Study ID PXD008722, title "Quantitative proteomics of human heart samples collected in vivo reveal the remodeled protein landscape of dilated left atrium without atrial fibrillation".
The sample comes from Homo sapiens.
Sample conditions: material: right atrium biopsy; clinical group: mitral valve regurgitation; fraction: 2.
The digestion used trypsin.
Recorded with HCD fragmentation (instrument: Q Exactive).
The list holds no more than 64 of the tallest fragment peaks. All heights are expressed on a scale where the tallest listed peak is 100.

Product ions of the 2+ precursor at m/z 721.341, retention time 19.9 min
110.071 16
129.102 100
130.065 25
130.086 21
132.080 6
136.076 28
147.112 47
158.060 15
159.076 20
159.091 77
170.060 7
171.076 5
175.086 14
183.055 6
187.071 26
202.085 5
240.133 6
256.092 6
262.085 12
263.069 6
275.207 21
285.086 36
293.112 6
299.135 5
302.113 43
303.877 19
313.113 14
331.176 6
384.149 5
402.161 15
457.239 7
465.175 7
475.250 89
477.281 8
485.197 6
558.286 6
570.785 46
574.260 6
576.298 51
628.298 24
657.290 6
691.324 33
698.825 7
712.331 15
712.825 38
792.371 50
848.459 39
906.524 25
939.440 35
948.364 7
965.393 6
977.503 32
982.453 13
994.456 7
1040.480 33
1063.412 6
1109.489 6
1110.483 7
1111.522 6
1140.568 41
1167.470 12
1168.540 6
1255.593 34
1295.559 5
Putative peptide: WDYEKNEW[+15.9949]KK (prob. 90%)
Explained intensity: 50%; Bond coverage: 7 of 9; Taxon: Homo sapiens; Precursor neutral mass: 1440.667 Da
Peaks accounted for:
110.071 16 none
129.102 100 y1-H2O
130.065 25 none
130.086 21 y1-NH3
132.080 6 none
136.076 28 immonium Y
147.112 47 y1
158.060 15 none
159.076 20 none
159.091 77 immonium W
170.060 7 none
171.076 5 none
175.086 14 none
183.055 6 none
187.071 26 none
202.085 5 none
240.133 6 none
256.092 6 none
262.085 12 none
263.069 6 none
275.207 21 y2
285.086 36 none
293.112 6 YE internal
299.135 5 none
302.113 43 b2
303.877 19 none
313.113 14 none
331.176 6 W[+15.9949]K internal
384.149 5 none
402.161 15 none
457.239 7 none
465.175 7 b3
475.250 89 none
477.281 8 y3
485.197 6 none
558.286 6 none
570.785 46 y8++
574.260 6 KNEW[+15.9949] internal
576.298 51 none
628.298 24 y9++
657.290 6 none
691.324 33 none
698.825 7 none
712.331 15 precursor-H2O++
712.825 38 precursor-NH3++
792.371 50 none
848.459 39 y6
906.524 25 none
939.440 35 none
948.364 7 b7-NH3
965.393 6 b7
977.503 32 y7
982.453 13 none
994.456 7 none
1040.480 33 none
1063.412 6 none
1109.489 6 none
1110.483 7 none
1111.522 6 none
1140.568 41 y8
1167.470 12 b8
1168.540 6 none
1255.593 34 y9
1295.559 5 b9